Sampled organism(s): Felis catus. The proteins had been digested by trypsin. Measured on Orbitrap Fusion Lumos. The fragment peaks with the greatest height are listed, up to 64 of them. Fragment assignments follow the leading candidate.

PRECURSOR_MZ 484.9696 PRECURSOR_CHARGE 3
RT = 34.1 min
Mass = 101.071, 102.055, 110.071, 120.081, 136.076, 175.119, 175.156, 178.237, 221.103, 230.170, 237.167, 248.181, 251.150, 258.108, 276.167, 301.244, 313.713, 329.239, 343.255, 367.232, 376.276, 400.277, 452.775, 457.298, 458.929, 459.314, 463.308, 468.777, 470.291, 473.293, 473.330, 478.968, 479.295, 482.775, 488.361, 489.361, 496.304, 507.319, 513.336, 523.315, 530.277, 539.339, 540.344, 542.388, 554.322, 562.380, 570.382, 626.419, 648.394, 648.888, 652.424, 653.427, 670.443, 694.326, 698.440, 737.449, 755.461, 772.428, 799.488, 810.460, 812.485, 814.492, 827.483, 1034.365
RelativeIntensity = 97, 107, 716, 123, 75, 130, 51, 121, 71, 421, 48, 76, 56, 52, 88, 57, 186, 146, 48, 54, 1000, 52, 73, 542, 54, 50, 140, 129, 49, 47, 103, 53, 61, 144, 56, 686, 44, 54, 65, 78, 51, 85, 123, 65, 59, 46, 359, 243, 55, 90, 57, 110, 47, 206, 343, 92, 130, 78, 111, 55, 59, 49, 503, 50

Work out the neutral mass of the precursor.
From (m/z − 1.00728) × 3 we get 1451.887 Da.

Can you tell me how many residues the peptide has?
It contains 8 residues.

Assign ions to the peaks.
m/z 101.071: immonium Q
m/z 102.055: immonium E
m/z 110.071: immonium H
m/z 230.170: tag ion
m/z 251.150: internal HL
m/z 258.108: internal QE
m/z 301.244: a1+
m/z 313.713: y3++
m/z 329.239: b1+
m/z 376.276: y1+
m/z 457.298: b2+
m/z 478.968: p-H2O+++
m/z 479.295: p-NH3+++
m/z 482.775: b6++
m/z 489.361: y2+
m/z 542.388: a3+
m/z 554.322: y7-NH3++
m/z 570.382: b3+
m/z 626.419: y3+
m/z 670.443: a4+
m/z 698.440: b4+
m/z 737.449: y4-H2O+
m/z 755.461: y4+
m/z 799.488: a5+
m/z 810.460: b5-NH3+
m/z 827.483: b5+

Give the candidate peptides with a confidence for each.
{"(tmt)-VQLQEHLK(tmt)": 0.99}

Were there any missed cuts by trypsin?
No, none.

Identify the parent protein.
Metaxin (MTX3, A0ABI7YRI6), residues 217 to 224.

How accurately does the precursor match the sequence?
That is an error of +0.3 ppm, since the calculated m/z is 484.9695.